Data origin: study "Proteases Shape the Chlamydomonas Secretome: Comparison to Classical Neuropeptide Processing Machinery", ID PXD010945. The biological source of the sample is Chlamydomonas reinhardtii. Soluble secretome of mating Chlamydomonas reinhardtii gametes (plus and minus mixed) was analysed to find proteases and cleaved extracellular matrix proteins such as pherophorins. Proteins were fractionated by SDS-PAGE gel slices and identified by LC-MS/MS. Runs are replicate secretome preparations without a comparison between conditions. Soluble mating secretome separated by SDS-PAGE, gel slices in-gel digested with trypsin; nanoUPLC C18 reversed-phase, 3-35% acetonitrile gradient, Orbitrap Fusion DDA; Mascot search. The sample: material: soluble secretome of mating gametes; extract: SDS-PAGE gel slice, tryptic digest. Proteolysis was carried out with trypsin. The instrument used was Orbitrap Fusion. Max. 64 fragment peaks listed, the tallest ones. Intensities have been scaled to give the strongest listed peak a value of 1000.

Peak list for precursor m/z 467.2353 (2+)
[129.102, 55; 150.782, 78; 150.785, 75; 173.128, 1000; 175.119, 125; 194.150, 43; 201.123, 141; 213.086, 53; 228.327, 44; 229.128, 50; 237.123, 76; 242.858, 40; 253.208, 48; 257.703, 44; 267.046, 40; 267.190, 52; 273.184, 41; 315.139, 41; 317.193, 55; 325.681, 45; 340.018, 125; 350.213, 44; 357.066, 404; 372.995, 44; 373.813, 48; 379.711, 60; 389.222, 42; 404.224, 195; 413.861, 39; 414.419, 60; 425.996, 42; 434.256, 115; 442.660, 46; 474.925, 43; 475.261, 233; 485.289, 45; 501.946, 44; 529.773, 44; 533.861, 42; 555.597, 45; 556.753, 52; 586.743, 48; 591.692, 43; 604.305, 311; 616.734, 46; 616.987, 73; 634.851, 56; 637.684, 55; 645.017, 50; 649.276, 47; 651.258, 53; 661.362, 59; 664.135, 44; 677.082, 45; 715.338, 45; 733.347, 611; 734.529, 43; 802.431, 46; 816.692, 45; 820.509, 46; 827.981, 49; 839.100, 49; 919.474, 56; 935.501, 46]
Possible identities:
#1 SLEEASAAR [99%]
PTMs: none | Molecular formula: C37H64N12O16 | Precursor error: -0.3 ppm | Measured neutral mass: 932.456 Da
Marked peaks: a2 (173.128), y1 (175.119), b2 (201.123), y2-NH3 (229.128), y3 (317.193), y4 (404.224), y5 (475.261), y6 (604.305), y7-H2O (715.338), y7 (733.347)